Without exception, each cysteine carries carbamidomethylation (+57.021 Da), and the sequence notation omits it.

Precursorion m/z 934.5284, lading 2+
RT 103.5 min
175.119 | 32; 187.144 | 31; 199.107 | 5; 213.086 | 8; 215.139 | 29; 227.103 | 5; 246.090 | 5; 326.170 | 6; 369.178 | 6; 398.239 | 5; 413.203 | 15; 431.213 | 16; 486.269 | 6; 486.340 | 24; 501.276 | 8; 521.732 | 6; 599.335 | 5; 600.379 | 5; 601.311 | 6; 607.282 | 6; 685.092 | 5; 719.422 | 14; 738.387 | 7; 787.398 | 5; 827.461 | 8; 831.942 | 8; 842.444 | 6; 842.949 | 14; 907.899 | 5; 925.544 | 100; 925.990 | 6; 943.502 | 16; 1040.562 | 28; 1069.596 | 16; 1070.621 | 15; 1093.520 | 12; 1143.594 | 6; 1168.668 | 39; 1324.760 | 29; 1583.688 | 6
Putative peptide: TLTDLGVKDPNLDVLVR, probability 0.99
PTMs: none; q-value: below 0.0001; Protein match: Alcohol dehydrogenase 2 (SPO2609, Q5LQ86); Position in protein: 337-353; Organism: Ruegeria pomeroyi; Observed mass: 1867.042 Da; Order taken from the database: T1-L2, T3-D4, G6-V7, K8-D9, N11-D13, V14-V16
Fragment annotation:
175.119,y1
486.340,y4
925.544,y8
1168.668,y10
1324.760,y12
719.422,y13^2
827.461,y15^2
215.139,b2
431.213,b4
943.502,b9
1040.562,b10
413.203,b4-H2O
187.144,a2
213.086,int DP

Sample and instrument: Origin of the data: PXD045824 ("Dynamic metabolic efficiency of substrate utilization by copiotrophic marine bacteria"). The study covers Alteromonas macleodii and Ruegeria pomeroyi DSS-3. Experimental condition: strain: DSS-3; material: cells; medium: acetate. The sample was digested using trypsin. The spectra were recorded on Orbitrap Fusion.